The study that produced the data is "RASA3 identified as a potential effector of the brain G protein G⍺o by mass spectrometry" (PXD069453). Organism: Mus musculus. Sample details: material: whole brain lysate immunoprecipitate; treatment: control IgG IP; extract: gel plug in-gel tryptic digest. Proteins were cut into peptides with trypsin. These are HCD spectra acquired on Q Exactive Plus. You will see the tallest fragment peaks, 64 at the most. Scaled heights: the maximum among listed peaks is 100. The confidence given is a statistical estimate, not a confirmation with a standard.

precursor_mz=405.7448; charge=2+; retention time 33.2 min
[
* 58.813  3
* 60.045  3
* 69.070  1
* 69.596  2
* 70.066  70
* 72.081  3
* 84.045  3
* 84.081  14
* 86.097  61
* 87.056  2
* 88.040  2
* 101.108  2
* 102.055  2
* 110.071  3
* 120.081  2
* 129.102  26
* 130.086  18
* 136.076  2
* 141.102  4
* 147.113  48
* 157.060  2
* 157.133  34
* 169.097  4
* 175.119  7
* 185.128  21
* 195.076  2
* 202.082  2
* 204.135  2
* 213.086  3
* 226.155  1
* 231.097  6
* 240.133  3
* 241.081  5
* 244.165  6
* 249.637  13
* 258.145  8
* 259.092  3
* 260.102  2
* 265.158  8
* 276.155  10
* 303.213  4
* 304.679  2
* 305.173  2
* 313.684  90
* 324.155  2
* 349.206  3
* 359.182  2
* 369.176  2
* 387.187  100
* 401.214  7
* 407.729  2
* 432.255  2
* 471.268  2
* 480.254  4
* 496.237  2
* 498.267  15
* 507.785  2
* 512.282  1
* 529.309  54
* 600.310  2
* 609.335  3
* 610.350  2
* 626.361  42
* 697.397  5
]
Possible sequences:
- IAKFFGK (30%)
Measured neutral mass: 809.475 Da
Annotation: 84.081 (imm K-NH3); 86.097 (imm L/I); 101.108 (imm K); 120.081 (imm F); 129.102 (y1-H2O); 130.086 (y1-NH3); 147.113 (y1); 157.133 (a2); 185.128 (b2); 204.135 (y2); 249.637 (y4++); 305.173 (y5-NH3++); 313.684 (y5++); 349.206 (y6++); 480.254 (y4-H2O); 498.267 (y4); 609.335 (y5-NH3); 626.361 (y5); 697.397 (y6)